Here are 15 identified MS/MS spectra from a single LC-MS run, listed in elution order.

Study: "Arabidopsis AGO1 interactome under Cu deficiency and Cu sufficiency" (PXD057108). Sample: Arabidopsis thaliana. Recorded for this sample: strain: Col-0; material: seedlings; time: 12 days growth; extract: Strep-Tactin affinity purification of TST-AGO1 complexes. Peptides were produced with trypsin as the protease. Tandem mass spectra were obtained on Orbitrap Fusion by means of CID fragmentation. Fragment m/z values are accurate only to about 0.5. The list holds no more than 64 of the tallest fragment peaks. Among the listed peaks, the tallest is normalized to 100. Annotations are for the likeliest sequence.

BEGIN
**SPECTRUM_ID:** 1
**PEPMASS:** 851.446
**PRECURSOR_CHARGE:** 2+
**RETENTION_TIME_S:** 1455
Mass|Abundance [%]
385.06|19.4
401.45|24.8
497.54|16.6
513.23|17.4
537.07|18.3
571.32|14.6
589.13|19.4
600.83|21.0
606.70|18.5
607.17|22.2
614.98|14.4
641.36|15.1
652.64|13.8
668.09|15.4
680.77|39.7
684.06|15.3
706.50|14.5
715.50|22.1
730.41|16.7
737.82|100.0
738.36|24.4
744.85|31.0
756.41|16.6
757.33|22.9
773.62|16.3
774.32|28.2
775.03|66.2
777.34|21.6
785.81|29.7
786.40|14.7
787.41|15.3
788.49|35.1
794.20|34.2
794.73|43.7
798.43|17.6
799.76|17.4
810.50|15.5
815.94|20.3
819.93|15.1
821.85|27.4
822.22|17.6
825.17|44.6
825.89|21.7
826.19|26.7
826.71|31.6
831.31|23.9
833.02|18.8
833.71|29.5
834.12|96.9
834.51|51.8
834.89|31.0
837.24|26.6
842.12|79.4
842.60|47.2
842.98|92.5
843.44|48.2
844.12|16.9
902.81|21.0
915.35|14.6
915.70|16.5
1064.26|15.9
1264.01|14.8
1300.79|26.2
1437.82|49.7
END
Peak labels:
y3 401.45
b5-H2O 641.36
y6 785.81
b6 788.49
parent-H2O²⁺ 842.12
Sequences that fit:
- HQHKQEEQQQLLR - probable
Monoisotopic mass: 1700.8707 Da
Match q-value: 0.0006
Measured neutral mass: 1700.877 Da

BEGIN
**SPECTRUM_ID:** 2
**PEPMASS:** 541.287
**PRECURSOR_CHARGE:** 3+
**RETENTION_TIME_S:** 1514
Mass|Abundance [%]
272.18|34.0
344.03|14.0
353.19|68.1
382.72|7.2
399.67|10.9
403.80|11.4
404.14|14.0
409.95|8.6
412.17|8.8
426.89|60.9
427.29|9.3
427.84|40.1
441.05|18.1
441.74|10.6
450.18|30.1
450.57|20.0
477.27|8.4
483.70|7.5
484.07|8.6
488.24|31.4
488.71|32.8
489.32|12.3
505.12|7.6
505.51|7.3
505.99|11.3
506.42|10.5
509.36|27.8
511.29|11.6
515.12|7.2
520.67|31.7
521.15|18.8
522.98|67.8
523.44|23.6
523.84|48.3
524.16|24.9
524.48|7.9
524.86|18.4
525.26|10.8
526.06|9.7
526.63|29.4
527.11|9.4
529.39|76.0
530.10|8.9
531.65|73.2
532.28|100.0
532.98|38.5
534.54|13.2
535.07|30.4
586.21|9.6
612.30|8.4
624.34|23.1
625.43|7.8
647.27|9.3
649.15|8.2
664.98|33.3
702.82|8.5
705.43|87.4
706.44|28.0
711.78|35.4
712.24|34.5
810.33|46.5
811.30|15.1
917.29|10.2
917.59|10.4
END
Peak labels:
y7²⁺ 404.14
y4 509.36
b5 586.21
y11²⁺ 647.27
y6 705.43
y6 M+1 706.44
y12²⁺ 711.78
b8 917.59
Sequences that fit:
- AKEEQETTPVFSKK - probable
Monoisotopic mass: 1620.8359 Da
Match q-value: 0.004
Measured neutral mass: 1620.839 Da

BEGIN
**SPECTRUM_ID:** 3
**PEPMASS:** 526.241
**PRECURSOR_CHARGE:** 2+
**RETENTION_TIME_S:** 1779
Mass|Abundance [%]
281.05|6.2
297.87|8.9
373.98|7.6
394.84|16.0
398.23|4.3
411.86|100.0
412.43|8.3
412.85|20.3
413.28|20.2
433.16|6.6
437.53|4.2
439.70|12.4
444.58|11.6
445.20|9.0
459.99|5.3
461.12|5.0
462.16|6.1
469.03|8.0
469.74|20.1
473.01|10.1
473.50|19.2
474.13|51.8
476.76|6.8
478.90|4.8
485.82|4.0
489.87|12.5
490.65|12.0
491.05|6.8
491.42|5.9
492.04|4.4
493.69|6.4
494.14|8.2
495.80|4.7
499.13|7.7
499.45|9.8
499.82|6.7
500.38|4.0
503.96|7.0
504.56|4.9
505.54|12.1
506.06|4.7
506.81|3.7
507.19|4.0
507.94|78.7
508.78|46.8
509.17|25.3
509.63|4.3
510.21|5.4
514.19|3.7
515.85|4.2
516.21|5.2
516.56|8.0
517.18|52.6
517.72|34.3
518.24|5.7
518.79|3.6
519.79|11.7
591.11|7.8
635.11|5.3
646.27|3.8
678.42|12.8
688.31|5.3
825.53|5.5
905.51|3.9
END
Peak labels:
a4 433.16
y9²⁺ 439.70
parent-H2O²⁺ 517.18
b6 635.11
y7 678.42
b7-H2O 688.31
b9 905.51
Sequences that fit:
- (ac)-MEASSSAQAK - probable
Monoisotopic mass: 1050.4652 Da
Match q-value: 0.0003
Measured neutral mass: 1050.467 Da

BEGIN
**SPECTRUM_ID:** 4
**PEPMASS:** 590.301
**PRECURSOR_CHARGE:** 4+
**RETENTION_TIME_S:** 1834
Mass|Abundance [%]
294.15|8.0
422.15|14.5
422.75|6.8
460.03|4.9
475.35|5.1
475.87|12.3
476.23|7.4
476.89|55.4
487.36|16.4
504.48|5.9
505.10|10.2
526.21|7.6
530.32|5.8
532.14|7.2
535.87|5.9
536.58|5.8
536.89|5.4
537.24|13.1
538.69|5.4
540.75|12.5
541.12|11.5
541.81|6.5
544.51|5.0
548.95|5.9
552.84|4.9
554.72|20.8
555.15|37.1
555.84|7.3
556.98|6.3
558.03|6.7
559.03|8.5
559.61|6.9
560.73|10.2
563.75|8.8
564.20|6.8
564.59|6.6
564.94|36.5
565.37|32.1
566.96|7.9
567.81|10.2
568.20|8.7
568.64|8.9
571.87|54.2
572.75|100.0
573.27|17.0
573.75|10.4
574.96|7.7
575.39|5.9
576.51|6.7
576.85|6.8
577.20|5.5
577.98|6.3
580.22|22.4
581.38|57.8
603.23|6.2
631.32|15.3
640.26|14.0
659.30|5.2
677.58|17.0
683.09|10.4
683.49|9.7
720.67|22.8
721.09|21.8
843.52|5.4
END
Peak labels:
b4-H2O or y8²⁺ 422.15
y14³⁺ 487.36
b5-H2O or b10²⁺ 537.24
b5 555.15
y6 631.32
b6 or y19³⁺ 683.09
Sequences that fit:
- TPIQDQTDSSKDKAPDGVTQVK - secure
Monoisotopic mass: 2357.1710 Da
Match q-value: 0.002
Measured neutral mass: 2357.175 Da

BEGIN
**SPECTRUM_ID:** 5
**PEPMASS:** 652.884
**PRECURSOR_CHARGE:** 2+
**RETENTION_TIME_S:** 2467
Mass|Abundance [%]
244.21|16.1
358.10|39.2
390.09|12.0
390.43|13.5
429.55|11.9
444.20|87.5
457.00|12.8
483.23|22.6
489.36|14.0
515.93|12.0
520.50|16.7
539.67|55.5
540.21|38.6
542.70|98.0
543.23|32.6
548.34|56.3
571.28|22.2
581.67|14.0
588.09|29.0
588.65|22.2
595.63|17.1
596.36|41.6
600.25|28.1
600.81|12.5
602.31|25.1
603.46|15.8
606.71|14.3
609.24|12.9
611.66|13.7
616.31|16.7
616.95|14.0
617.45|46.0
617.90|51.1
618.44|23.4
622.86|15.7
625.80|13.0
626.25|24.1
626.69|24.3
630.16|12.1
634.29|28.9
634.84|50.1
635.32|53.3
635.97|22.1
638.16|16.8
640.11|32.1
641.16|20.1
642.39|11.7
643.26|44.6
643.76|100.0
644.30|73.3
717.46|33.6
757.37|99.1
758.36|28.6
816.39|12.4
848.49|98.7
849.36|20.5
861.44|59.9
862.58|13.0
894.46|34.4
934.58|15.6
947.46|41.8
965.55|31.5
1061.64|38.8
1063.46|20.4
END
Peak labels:
y2 244.21
y4 444.20
y9²⁺ 483.23
b5 548.34
y11²⁺ 596.36
parent-H2O²⁺ 643.76
y7 757.37
y7 M+1 758.36
b8 861.44
b8 M+1 862.58
y8 894.46
y9 965.55
b10 1061.64
Sequences that fit:
- LLLAHPTDISPK - secure
Monoisotopic mass: 1303.7500 Da
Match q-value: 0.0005
Measured neutral mass: 1303.753 Da

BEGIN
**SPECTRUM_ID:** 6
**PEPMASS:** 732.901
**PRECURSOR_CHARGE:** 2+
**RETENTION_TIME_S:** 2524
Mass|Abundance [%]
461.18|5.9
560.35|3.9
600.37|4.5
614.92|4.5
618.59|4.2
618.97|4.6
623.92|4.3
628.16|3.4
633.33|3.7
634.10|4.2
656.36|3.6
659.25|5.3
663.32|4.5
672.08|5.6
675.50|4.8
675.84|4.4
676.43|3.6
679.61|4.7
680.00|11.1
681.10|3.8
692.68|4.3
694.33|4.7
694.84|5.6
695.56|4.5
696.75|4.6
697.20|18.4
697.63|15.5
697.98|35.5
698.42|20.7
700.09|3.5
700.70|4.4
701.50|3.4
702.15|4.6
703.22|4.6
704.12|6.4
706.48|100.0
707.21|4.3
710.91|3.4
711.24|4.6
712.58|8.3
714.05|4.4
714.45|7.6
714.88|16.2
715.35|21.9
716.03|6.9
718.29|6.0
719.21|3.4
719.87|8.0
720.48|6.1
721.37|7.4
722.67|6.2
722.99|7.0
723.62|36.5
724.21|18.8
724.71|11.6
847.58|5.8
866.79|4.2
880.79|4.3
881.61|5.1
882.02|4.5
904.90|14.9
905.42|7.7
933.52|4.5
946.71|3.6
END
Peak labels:
y5 461.18
b7-H2O 600.37
parent-H2O²⁺ 723.62
y9 847.58
b10 933.52
Sequences that fit:
- ISSSGSVTTIAGGISK - probable
Monoisotopic mass: 1463.7831 Da
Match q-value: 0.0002
Measured neutral mass: 1463.787 Da

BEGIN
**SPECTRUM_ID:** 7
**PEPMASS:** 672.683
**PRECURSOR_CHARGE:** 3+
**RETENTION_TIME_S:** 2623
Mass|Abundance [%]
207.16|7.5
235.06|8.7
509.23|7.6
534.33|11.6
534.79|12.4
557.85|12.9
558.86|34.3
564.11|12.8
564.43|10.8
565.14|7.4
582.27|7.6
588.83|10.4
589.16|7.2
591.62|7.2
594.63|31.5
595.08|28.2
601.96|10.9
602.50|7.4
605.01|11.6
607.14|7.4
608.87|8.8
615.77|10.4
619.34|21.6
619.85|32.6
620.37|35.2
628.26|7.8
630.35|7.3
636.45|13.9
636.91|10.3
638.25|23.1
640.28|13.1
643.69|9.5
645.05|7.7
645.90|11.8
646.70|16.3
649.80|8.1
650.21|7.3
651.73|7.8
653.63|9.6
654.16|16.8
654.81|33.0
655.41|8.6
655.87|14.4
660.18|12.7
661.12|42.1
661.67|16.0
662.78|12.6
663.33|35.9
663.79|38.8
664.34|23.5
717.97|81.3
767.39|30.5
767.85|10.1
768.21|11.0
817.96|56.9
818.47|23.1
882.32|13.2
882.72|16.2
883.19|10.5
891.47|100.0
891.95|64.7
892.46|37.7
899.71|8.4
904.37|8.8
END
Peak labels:
a2 207.16
b2 235.06
b5 582.27
y12²⁺ 645.90
y6 661.12
y14²⁺ 717.97
y15²⁺ 767.39
y16²⁺ 817.96
y17²⁺ 891.47
Sequences that fit:
- SFFTVSGEVDSKAIDKSAK - probable
Monoisotopic mass: 2015.0211 Da
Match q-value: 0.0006
Measured neutral mass: 2015.027 Da

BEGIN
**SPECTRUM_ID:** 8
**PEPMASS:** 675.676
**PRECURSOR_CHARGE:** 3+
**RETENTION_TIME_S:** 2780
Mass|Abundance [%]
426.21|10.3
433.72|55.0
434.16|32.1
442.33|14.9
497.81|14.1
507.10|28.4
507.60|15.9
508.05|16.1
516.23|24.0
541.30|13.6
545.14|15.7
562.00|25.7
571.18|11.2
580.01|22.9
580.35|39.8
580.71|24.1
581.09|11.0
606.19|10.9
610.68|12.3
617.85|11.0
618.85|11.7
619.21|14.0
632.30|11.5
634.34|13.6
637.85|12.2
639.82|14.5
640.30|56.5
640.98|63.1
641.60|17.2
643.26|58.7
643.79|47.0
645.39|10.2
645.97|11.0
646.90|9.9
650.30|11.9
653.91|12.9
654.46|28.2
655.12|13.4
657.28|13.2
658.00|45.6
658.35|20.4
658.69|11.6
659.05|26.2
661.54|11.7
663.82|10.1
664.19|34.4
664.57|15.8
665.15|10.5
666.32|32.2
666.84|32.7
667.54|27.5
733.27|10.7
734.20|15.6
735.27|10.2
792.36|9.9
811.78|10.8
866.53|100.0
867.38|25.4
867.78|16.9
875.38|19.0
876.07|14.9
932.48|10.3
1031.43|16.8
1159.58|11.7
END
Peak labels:
y8²⁺ 433.72
y4 442.33
y9²⁺ 497.81
b9²⁺ or b4-H2O 516.23
y5 541.30
b10²⁺ 580.35
y6 654.46
b6 734.20
b14²⁺ 792.36
y8 866.53
y8 M+1 867.38
b8 932.48
b9 1031.43
b10 1159.58
Sequences that fit:
- RM(ox)DDEAPTVQPDLVPVAR - probable
Monoisotopic mass: 2023.9997 Da
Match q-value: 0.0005
Measured neutral mass: 2024.006 Da

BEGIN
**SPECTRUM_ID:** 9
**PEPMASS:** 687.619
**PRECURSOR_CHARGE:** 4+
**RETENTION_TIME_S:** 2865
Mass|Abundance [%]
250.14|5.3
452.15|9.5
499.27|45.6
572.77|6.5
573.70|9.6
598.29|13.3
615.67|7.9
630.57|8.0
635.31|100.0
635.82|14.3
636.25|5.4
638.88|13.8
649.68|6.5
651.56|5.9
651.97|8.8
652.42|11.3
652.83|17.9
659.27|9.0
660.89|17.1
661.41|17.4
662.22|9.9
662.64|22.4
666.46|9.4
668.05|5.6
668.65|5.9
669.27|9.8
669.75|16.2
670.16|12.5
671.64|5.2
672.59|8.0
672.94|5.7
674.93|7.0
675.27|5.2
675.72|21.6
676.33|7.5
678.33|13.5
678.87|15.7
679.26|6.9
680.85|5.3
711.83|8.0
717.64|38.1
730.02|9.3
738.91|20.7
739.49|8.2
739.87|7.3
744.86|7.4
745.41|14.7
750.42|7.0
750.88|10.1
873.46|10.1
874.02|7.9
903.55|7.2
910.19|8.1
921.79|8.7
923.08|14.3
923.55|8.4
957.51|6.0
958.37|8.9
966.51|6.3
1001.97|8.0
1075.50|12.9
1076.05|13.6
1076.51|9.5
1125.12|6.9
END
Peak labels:
y5²⁺ 250.14
y5 499.27
y6 598.29
b21³⁺ 717.64
b14-H2O²⁺ 730.02
b14²⁺ 738.91
y7 745.41
b17²⁺ 873.46
y9 903.55
b18²⁺ 923.08
b19²⁺ 966.51
b20²⁺ 1001.97
b21²⁺ 1076.05
b22²⁺ 1125.12
Sequences that fit:
- VLEAVHIASNKNTVPGDVSAM(ox)VPGGIR - probable
Monoisotopic mass: 2746.4436 Da
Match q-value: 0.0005
Measured neutral mass: 2746.447 Da

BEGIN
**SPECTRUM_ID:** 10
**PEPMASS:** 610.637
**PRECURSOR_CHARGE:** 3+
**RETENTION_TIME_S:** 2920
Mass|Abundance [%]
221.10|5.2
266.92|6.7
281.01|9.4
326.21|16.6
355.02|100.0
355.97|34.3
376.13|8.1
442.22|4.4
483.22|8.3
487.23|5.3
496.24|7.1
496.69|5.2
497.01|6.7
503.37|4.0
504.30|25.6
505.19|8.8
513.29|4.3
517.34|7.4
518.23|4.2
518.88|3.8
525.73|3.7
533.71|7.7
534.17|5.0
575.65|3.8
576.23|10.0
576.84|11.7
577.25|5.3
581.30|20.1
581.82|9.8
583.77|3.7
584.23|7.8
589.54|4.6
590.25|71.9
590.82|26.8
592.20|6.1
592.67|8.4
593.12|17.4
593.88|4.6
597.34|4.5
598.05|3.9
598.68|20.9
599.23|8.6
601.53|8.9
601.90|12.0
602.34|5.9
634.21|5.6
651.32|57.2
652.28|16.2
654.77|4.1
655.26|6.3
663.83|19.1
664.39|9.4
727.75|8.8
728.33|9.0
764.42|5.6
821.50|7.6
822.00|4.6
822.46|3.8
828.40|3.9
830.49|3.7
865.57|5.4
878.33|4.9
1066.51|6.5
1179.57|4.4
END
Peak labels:
y5²⁺ 326.21
y3 376.13
y9²⁺ 483.22
y4-NH3 487.23
y4 504.30
y10²⁺ 518.88
b11²⁺ 533.71
b12-H2O²⁺ 581.30
b5 584.23
b12²⁺ 590.25
y5 651.32
y5 M+1 652.28
b13²⁺ 663.83
b14²⁺ 728.33
y6 764.42
y7 821.50
b16²⁺ 828.40
b8 865.57
y8 878.33
b11 1066.51
b12 1179.57
Sequences that fit:
- FDHPSPLASGGIFQNSR - secure
Monoisotopic mass: 1828.8856 Da
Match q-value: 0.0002
Measured neutral mass: 1828.889 Da

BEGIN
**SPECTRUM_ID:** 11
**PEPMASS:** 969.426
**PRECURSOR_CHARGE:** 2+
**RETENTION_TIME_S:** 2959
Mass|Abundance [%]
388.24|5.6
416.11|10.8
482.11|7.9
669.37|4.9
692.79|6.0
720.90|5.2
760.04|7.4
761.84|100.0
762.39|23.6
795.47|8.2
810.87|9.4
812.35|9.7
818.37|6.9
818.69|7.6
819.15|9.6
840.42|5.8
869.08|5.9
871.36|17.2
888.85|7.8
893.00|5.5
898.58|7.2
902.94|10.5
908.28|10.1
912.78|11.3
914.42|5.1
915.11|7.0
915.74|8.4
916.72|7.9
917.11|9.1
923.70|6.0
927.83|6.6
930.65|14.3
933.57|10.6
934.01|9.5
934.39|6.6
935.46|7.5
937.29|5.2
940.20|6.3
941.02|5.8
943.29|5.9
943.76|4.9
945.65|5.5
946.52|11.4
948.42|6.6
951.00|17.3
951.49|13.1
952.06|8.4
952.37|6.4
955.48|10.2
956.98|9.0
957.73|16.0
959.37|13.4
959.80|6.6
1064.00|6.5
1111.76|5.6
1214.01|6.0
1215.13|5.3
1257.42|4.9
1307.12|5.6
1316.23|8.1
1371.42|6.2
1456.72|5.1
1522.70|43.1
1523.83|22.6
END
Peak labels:
a5 388.24
b5 416.11
y3 482.11
y12²⁺ 761.84
y6-NH3 795.47
y6 812.35
y13²⁺ 818.37
y15²⁺ 912.78
b14 1456.72
y12 1522.70
y12 M+1 1523.83
Sequences that fit:
- GGGMIPNDQQQGC(cam)LC(cam)FR - probable
Monoisotopic mass: 1936.8342 Da
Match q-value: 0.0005
Source protein: Serine/threonine-protein kinase 52 (CBC2, Q9FGB1)
Organism: Arabidopsis thaliana
Measured neutral mass: 1936.837 Da

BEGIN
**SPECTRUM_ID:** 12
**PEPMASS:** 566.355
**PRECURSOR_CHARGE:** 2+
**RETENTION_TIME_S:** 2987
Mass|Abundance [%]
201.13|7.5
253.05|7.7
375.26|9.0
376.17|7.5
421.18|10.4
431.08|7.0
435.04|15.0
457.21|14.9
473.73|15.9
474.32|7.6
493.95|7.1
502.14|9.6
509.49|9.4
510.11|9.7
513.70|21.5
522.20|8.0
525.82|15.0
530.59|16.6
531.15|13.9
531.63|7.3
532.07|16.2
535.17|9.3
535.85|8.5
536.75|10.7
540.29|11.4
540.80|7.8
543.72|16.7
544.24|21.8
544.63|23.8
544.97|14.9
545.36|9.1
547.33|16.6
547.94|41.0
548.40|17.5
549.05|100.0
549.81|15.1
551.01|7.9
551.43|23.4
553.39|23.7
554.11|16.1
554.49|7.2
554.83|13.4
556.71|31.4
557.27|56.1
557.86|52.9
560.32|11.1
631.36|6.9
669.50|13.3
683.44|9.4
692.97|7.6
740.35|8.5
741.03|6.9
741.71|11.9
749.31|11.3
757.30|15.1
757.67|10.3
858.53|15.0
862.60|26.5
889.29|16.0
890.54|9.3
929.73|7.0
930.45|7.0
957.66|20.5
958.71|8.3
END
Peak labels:
b2-NH3 253.05
y3 375.26
y8²⁺ 510.11
parent-H2O²⁺ 557.27
y6 749.31
b6 757.67
b7 858.53
y7 862.60
a8 929.73
b8 957.66
b8 M+1 958.71
Sequences that fit:
- LRLNFITVR - secure
Monoisotopic mass: 1130.6924 Da
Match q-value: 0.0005
Source protein: UPF0603 protein At1g54780, chloroplastic (At1g54780, Q9ZVL6)
Organism: Arabidopsis thaliana
Measured neutral mass: 1130.695 Da

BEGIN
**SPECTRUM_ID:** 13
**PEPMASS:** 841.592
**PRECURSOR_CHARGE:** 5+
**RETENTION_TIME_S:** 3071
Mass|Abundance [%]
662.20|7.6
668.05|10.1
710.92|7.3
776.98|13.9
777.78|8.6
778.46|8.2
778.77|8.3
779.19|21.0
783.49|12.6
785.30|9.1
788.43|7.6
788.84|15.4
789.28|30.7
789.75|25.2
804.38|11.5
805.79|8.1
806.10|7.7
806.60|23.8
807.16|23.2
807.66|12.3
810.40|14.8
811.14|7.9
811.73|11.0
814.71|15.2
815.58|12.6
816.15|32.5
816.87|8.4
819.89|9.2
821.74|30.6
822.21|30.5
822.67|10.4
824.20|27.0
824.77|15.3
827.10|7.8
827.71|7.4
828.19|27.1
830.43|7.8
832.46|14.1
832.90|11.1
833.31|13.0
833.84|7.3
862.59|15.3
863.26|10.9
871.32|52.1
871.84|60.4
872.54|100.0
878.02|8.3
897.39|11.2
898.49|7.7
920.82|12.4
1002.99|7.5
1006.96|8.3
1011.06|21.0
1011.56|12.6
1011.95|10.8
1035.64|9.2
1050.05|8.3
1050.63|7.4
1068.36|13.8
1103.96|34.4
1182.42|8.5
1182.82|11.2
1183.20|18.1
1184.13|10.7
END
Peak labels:
y6 810.40
b22³⁺ 821.74
y15²⁺ 871.32
y7 897.39
y7 M+1 898.49
y18²⁺ 1035.64
b19²⁺ 1068.36
b21²⁺ 1182.82
Sequences that fit:
- KLENLESEILEQQHAGSIDNDVSVDDDKNASDYC(cam)QPK - probable
Monoisotopic mass: 4202.9186 Da
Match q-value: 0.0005
Measured neutral mass: 4202.924 Da

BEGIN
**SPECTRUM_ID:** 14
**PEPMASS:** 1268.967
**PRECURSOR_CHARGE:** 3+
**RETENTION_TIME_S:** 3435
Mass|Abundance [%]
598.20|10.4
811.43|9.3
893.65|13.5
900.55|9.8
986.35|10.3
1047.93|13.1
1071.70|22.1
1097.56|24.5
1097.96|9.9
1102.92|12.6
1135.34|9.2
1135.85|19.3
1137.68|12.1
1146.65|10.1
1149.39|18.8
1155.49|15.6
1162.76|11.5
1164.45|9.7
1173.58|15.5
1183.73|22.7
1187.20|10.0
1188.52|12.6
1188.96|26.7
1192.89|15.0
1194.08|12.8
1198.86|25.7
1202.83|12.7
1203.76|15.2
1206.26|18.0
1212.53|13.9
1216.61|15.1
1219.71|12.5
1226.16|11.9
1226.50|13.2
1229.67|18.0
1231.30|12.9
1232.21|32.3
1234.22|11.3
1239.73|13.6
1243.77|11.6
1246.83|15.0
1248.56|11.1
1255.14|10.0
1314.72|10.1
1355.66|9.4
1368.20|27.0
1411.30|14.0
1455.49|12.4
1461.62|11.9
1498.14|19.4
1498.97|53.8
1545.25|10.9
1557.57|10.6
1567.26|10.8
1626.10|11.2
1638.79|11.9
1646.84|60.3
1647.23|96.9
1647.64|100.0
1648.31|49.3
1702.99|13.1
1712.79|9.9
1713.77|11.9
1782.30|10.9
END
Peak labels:
b11 1071.70
y10 1097.56
y11 1198.86
b24²⁺ 1246.83
y26²⁺ 1411.30
b30²⁺ 1567.26
y31²⁺ 1647.23
b18 1712.79
b18 M+1 1713.77
Sequences that fit:
- IVTAKPAESSSPPASSSDFEDLFKDTPNLTTQQAPK - probable
Monoisotopic mass: 3803.8741 Da
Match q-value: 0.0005
Measured neutral mass: 3803.879 Da

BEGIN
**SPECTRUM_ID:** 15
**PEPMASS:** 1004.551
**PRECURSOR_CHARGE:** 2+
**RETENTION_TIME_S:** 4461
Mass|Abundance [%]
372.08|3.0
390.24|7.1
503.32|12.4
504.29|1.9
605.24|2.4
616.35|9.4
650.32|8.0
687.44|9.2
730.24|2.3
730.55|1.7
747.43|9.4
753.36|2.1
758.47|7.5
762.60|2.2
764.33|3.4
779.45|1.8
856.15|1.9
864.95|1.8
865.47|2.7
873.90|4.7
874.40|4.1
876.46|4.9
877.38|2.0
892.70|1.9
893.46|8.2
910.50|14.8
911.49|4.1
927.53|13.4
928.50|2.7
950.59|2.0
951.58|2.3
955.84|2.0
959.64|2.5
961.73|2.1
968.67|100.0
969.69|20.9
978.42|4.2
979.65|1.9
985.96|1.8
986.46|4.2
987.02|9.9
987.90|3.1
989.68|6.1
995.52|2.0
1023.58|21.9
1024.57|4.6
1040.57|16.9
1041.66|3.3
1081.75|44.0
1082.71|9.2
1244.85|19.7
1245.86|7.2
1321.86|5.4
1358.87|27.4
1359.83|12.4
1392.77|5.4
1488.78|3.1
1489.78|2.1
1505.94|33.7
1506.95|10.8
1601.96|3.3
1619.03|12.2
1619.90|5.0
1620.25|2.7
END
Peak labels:
y4 or b4 503.32
y5 616.35
b5 650.32
y6 687.44
b6-NH3 747.43
y7 758.47
b6 764.33
b7-NH3 910.50
b7-NH3 M+1 911.49
b7 927.53
b7 M+1 928.50
y9-H2O 950.59
y9-NH3 951.58
y9 968.67
y9 M+1 969.69
parent-H2O²⁺ 995.52
b8-NH3 1023.58
b8-NH3 M+1 1024.57
b8 1040.57
b8 M+1 1041.66
y10 1081.75
y10 M+1 1082.71
y11 1244.85
y11 M+1 1245.86
b11 1321.86
y12 1358.87
y12 M+1 1359.83
b12 1392.77
y13 1505.94
y13 M+1 1506.95
y14 1619.03
y14 M+1 1619.90
Sequences that fit:
- FNQLFNYLPLAALIENK - secure
Monoisotopic mass: 2007.0829 Da
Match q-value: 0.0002
Measured neutral mass: 2007.087 Da